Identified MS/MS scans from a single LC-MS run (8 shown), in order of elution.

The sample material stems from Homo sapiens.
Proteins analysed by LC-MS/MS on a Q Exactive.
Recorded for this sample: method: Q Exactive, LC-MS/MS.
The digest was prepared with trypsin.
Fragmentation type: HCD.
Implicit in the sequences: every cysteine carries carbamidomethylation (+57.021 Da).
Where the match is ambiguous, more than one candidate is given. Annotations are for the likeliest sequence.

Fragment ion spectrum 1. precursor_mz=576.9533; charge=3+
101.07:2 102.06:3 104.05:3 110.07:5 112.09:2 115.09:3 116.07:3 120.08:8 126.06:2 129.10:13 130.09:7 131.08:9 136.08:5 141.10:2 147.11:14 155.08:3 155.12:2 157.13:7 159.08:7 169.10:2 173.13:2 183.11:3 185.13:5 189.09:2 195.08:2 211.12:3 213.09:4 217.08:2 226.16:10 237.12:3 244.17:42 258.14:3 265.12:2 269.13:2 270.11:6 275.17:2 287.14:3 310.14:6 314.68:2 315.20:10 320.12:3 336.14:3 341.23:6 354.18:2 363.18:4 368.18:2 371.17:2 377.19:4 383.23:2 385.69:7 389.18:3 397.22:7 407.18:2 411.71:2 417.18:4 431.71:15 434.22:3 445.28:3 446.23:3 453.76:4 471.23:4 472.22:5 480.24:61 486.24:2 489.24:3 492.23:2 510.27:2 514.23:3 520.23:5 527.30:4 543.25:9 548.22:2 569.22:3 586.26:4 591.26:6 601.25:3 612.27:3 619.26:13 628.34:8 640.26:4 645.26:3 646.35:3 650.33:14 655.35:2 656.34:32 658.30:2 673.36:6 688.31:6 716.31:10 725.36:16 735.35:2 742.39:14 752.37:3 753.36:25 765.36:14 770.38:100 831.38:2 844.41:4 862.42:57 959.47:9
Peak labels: y(1) +K 147.11 | y(2) +P 244.17 | y(3) +A 315.20 | y(6) +GFM 650.33 | y(7) +D 765.36 | y(8) +P 862.42 | y(8)^2+ 431.71 | y(9) +P 959.47 | y(9)^2+ 480.24 | b(2) +LA 185.13 | b(3) +R 341.23 | b(5) +EG 527.30 | b(6) +E 656.34 | b(7) +N 770.38 | b(7)^2+ 385.69 | b(8)^2+ +P 434.22 | y(1)-H2O 129.10 | y(1)-NH3 130.09 | y(2)-H2O 226.16 | y(8)-H2O 844.41 | y(9)-H2O^2+ 471.23 | b(5)-NH3 510.27 | b(7)-H2O 752.37 | b(7)-NH3 753.36 | b(7)-NH3^2+ 377.19 | a(2) 157.13 | a(6) 628.34 | a(7) 742.39 | int. AP-CO 141.10 | int. AP 169.10 | int. PD 213.09 | int. PDG 270.11 | int. PPD 310.14 | int. DGF 320.12 | int. GFM 336.14 | int. GFMA 407.18 | int. PDGF 417.18 | int. PPDGF 514.23 | int. PDGFM 548.22 | int. PDGFMA 619.26 | immonium E 102.06 | immonium M 104.05 | immonium R-NH3 112.09 | immonium F 120.08
Interpretation: LAREGENPPDGFMAPK
P(correct): 99%
Protein: Bifunctional 3'-phosphoadenosine 5'-phosphosulfate synthase 2 (PAPSS2, O95340); Protein positions: 584-599; Taxon: Homo sapiens

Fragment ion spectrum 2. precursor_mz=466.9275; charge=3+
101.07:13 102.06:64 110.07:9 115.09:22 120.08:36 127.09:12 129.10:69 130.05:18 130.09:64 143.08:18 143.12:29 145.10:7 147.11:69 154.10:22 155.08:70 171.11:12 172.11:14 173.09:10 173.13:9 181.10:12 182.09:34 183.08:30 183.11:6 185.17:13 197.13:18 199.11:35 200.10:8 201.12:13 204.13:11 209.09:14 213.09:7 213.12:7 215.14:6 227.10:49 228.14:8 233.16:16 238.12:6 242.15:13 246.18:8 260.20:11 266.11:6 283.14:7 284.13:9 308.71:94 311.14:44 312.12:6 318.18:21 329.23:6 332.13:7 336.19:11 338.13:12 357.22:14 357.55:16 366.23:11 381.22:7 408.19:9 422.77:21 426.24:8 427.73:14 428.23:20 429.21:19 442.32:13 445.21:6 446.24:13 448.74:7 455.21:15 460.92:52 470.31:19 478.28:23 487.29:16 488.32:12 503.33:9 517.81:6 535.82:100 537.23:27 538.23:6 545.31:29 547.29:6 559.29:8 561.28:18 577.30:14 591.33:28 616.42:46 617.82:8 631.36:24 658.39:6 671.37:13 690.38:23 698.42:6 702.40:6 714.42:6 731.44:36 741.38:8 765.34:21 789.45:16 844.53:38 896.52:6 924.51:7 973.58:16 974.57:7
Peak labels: y(1) +K 147.11 | y(2) +I 260.20 | y(4) +RS 503.33 | y(5) +L 616.42 | y(5)^2+ 308.71 | y(6) +D 731.44 | y(6)^2+ 366.23 | y(7) +L 844.53 | y(7)^2+ 422.77 | y(8) +E 973.58 | y(8)^2+ 487.29 | y(9)^2+ +P 535.82 | y(9)^3+ 357.55 | b(2) +QA 200.10 | y(1)-H2O 129.10 | y(1)-NH3 130.09 | y(6)-NH3 714.42 | y(6)-H2O^2+ 357.22 | y(8)-H2O^2+ 478.28 | y(10)-H2O^2+ 591.33 | b(2)-H2O 182.09 | b(2)-NH3 183.08 | b(3)-H2O 311.14 | b(3)-NH3 312.12 | b(4)-H2O 408.19 | b(5)-H2O 537.23 | b(7)-H2O 765.34 | b(10)-H2O^2+ 561.28 | b(11)-H2O^2+ 617.82 | a(1) 101.07 | a(2) 172.11 | precursor-H2O^3+ 460.92 | int. SI-CO 173.13 | int. SI-H2O 183.11 | int. EP-CO 199.11 | int. SI 201.12 | int. EP-H2O 209.09 | int. EP 227.10 | int. LRSI 470.31 | immonium E 102.06
Interpretation: QAEPELDLRSIK
P(correct): 99%
Protein: Calpastatin (CAST, P20810); Protein positions: 302-313; Taxon: Homo sapiens

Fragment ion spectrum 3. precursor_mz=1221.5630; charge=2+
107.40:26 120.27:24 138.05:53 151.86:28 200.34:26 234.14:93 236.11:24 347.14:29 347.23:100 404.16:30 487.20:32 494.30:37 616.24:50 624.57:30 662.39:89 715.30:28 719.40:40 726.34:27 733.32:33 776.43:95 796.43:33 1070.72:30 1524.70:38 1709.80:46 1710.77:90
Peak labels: y(2) +SK 234.14 | y(3) +L 347.23 | y(4) +F 494.30 | y(6) +PA 662.39 | y(7) +G 719.40 | y(8) +G 776.43 | y(15) 1524.70 | y(17) +GQ 1709.80 | b(3) +AM(+15.99)Q 347.14 | b(4) +G 404.16 | b(7) +TEV 733.32 | b(5)-H2O 487.20 | b(6)-H2O 616.24 | b(7)-H2O 715.30 | b(8)-CH4SO 726.34
Interpretation: AM(+15.99)QGTEVGQTDQTDSTGGPAFLSK
P(correct): 90%
Protein: Transport and Golgi organization protein 1 homolog (MIA3, Q5JRA6); Protein positions: 696-719; Taxon: Homo sapiens

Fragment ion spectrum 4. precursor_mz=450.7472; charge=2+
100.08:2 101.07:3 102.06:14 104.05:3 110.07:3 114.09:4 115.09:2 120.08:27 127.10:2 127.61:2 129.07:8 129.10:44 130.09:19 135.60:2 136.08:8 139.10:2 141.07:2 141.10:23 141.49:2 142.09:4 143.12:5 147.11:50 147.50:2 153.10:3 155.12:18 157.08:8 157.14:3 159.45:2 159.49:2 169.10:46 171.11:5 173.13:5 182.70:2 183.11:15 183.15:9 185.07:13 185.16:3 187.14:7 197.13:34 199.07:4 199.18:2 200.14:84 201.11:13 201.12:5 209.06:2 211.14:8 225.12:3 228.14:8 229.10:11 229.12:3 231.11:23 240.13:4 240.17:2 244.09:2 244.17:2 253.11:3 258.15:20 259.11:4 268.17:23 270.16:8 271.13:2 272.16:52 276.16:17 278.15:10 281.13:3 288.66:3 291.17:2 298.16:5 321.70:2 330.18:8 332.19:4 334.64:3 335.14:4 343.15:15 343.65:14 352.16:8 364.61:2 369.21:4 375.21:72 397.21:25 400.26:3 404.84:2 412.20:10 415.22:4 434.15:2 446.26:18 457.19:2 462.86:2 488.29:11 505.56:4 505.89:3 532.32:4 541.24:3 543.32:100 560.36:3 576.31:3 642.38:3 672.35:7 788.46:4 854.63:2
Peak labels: y(1) +K 147.11 | y(2) +E 276.16 | y(4) +AV 446.26 | y(5) +P 543.32 | y(5)^2+ 272.16 | y(6) +V 642.38 | y(6)^2+ 321.70 | b(2) +(-17.03)-QF 259.11 | y(1)-H2O 129.10 | y(1)-NH3 130.09 | y(2)-H2O 258.15 | a(2) 231.11 | a(3) 330.18 | int. VPA 268.17 | int. PAVE 397.21 | immonium Q 101.07 | immonium E 102.06 | immonium F 120.08
Interpretation: (-17.03)-QFVPAVEK
P(correct): 98%
Protein: Elongation factor G, mitochondrial (GFM1, Q96RP9); Protein positions: 581-588; Taxon: Homo sapiens

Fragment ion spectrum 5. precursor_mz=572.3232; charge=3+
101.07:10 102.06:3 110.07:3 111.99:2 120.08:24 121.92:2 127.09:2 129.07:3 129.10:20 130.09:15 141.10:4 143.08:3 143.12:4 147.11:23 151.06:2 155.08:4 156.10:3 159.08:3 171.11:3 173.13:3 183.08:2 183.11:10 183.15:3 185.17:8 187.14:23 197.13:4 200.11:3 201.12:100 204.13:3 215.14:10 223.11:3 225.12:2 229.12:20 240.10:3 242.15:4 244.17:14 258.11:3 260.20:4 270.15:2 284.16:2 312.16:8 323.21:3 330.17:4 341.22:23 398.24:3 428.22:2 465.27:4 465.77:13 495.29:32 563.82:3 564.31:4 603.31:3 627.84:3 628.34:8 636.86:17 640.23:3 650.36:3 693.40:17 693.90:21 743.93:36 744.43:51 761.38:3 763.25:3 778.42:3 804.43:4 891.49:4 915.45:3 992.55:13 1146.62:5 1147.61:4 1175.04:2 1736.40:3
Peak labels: y(1) +K 147.11 | y(2) +P 244.17 | y(3) +P 341.22 | y(3)^2+ 171.11 | y(4) +G 398.24 | y(5) +P 495.29 | y(9) 891.49 | y(12)^2+ +QPR 636.86 | y(13)^2+ +L 693.40 | y(14)^2+ +T 743.93 | b(2) +DL 229.12 | b(3) +T 330.17 | y(1)-H2O 129.10 | y(1)-NH3 130.09 | y(3)-H2O 323.21 | y(11)-H2O^2+ 563.82 | y(12)-NH3^2+ 628.34 | b(3)-H2O 312.16 | b(6)-H2O 650.36 | a(2) 201.12 | int. GP-CO 127.09 | int. GP 155.08 | int. LT-CO 187.14 | int. LT-H2O 197.13 | int. LT 215.14 | int. LQ 242.15 | immonium Q 101.07 | immonium E 102.06 | y(13)^2+ M+1 693.90 | y(14)^2+ M+1 744.43
Interpretation: DLTLQPRGPLEPGPPK
P(correct): 99%
Protein: RanBP-type and C3HC4-type zinc finger-containing protein 1 (RBCK1, Q9BYM8); Protein positions: 159-174; Taxon: Homo sapiens

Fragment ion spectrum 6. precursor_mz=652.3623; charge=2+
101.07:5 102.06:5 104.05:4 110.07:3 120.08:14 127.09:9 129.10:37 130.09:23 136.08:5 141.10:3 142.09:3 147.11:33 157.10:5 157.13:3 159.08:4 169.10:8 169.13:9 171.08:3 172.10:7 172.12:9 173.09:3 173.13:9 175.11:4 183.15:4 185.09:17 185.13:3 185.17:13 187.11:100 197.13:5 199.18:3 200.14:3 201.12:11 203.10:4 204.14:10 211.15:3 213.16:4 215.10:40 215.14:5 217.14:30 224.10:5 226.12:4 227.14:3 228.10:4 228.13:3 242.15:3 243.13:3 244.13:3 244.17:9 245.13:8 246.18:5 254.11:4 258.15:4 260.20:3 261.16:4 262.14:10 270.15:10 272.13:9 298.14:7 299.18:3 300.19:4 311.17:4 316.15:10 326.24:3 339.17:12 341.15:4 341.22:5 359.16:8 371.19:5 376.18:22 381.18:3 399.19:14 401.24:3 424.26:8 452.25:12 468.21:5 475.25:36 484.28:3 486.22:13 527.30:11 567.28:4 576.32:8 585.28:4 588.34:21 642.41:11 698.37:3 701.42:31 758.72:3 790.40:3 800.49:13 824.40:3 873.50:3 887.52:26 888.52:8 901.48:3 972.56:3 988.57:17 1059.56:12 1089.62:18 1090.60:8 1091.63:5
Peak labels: y(1) +K 147.11 | y(2) +N(+0.98) 262.14 | y(3) +N 376.18 | y(4) +V 475.25 | y(5) +I 588.34 | y(6) +L 701.42 | y(7) +V 800.49 | y(8) +S 887.52 | y(9) +T 988.57 | y(10) +T 1089.62 | b(2) +DV 215.10 | b(3) +T 316.15 | y(1)-H2O 129.10 | y(1)-NH3 130.09 | y(2)-H2O 244.13 | y(3)-NH3 359.16 | b(3)-H2O 298.14 | b(4)-H2O 399.19 | b(5)-H2O 486.22 | b(7)-H2O 698.37 | a(2) 187.11 | int. VT-CO 173.13 | int. TT-CO 175.11 | int. TT-H2O 185.09 | int. VL-CO 185.17 | int. VT 201.12 | int. TT 203.10 | int. VL 213.16 | int. SVL 300.19 | int. VLI 326.24 | int. TSVL 401.24
Interpretation: DVTTSVLIVNN(+0.98)K
P(correct): 85%
Could also be: DVTTSVLIVN(+0.98)NK (confidence 10%)
These differ only in where the modification sits.
Protein: Glycine N-methyltransferase (GNMT, Q14749); Protein positions: 204-215; Taxon: Homo sapiens

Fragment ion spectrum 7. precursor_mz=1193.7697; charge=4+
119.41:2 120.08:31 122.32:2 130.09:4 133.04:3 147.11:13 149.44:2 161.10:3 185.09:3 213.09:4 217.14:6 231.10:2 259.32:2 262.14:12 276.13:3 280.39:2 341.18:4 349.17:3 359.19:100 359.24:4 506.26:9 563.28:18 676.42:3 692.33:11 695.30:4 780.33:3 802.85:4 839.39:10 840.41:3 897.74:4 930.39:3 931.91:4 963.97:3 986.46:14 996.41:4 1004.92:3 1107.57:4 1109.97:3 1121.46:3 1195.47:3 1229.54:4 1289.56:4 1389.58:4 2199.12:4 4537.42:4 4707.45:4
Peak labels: y(1) +K 147.11 | y(2) +D 262.14 | y(3) +P 359.19 | y(4) +F 506.26 | y(5) +G 563.28 | y(6) +E 692.33 | y(7) +F 839.39 | y(8) +F 986.46 | y(10) +NE 1229.54 | b(12) 1389.58 | b(12)^2+ 695.30 | y(1)-NH3 130.09 | y(3)-H2O 341.18 | a(2) 217.14 | int. PD-CO 185.09 | int. PD 213.09 | int. FQ 276.13 | immonium F 120.08 | immonium C(cam) 133.04
Interpretation: LMSNLDSNRDNEVDFQEYCVFLSCIAMMCNEFFEGFPDK
P(correct): 90%
Protein: Protein S100-A4 (S100A4, P26447); Protein positions: 58-96; Taxon: Homo sapiens

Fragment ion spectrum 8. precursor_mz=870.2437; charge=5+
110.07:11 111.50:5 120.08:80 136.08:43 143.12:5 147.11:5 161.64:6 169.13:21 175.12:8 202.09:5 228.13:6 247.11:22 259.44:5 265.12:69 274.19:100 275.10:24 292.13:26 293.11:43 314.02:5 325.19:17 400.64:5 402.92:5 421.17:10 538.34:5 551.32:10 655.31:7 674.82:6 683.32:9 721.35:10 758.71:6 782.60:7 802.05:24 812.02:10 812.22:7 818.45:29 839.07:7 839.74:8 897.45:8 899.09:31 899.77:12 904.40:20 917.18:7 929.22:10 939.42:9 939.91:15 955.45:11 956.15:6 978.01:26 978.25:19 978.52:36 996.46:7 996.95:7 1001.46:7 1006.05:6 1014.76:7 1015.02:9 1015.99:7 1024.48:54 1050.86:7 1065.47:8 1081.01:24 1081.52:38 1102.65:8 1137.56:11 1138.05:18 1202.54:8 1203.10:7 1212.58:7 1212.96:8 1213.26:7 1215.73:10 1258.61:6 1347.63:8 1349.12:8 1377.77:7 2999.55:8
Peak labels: y(1) +R 175.12 | y(2) +V 274.19 | y(5) +HED 655.31 | y(16)^2+ 939.42 | y(18)^2+ +GL 1024.48 | y(18)^3+ 683.32 | y(19)^2+ +L 1081.01 | y(20)^2+ +L 1137.56 | y(20)^3+ 758.71 | y(23)^2+ +YQE 1347.63 | y(25)^3+ +GI 955.45 | b(2) +EY 293.11 | b(2)-H2O 275.10 | b(15)-H2O^2+ 818.45 | a(2) 265.12 | int. VQ 228.13 | int. YQ 292.13 | int. PVQ 325.19 | int. YQE 421.17 | immonium H 110.07 | immonium F 120.08 | immonium Y 136.08 | y(20)^2+ M+1 1138.05
Interpretation: EYFPVQVVTHGLLGIYQELLGLAFHHEEGASAWHEDVR
P(correct): 90%
Protein: Thimet oligopeptidase (THOP1, P52888); Protein positions: 358-395; Taxon: Homo sapiens